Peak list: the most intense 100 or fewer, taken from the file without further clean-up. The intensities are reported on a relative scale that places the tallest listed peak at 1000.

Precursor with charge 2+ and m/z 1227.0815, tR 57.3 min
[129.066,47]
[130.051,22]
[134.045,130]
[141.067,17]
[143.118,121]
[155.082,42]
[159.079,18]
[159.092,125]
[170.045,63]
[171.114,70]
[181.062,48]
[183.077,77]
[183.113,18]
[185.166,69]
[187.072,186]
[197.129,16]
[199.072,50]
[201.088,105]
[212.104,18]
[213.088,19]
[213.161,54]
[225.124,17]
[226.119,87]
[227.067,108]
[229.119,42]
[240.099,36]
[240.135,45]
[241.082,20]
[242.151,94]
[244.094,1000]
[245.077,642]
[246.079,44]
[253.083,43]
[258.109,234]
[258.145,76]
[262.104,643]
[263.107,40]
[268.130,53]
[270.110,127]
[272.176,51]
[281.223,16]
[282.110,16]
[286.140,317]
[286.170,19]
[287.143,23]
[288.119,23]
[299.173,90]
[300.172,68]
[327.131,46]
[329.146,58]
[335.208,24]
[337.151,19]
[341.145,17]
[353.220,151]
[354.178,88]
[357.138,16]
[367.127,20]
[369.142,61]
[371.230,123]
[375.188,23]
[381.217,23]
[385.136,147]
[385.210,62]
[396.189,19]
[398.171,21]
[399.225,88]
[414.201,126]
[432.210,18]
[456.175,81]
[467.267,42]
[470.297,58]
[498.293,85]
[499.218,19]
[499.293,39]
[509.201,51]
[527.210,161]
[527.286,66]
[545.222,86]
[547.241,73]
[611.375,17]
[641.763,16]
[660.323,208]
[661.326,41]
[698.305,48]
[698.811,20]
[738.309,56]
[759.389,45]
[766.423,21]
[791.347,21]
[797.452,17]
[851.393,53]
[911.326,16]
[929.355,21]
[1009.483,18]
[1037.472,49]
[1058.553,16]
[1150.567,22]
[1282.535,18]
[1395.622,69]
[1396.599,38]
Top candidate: EAGEASPGDDPQQLWLVLDGIQD [0.98]
Modifications: none; Monoisotopic mass: 2452.1394 Da; Precursor mass error: +3.7 ppm; Matched intensity: 78%; Backbone bonds with an ion: 13 of 22; Organism: Homo sapiens; Observed mass: 2452.148 Da; Order not shown by the fragments: E1-A2, E4-S6, P7-D10, P11-Q13, W15-L16
Peak annotations:
- 129.066: int AG
- 134.045: y1
- 141.067: int AS-H2O
- 143.118: int GI-CO
- 155.082: int PG
- 159.079: int AS
- 159.092: immonium W
- 171.114: int GI
- 183.077: b2-H2O
- 185.166: int LV-CO
- 187.072: int GE
- 201.088: b2
- 213.088: int DP
- 213.161: int LV
- 226.119: int PQ
- 229.119: int LD
- 240.099: b3-H2O
- 242.151: int QL
- 244.094: y2-H2O
- 245.077: y2-NH3
- 246.079: y2-NH3 13C
- 258.109: b3
- 262.104: y2
- 263.107: y2 13C
- 270.110: int PGD
- 272.176: int LW-CO
- 286.140: int LDG
- 287.143: int LDG 13C
- 288.119: int EAS
- 299.173: int GIQ
- 300.172: int LW
- 329.146: int AGEA
- 341.145: int DPQ
- 354.178: int PQQ
- 369.142: b4-H2O
- 375.188: y3
- 385.136: int PGDD
- 385.210: int VLDG
- 399.225: int LDGI
- 414.201: y4-H2O
- 432.210: y4
- 456.175: int DDPQ
- 467.267: int PQQL
- 527.210: b6-H2O
- 545.222: b6
- 547.241: y5
- 660.323: y6
- 661.326: y6 13C
- 759.389: y7
- 766.423: int PQQLWL
- 911.326: b10-H2O
- 929.355: b10
- 1058.553: y9
- 1282.535: b13
- 1395.622: b14

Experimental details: The sample analysed here came from Homo sapiens. The fragmentation method was HCD.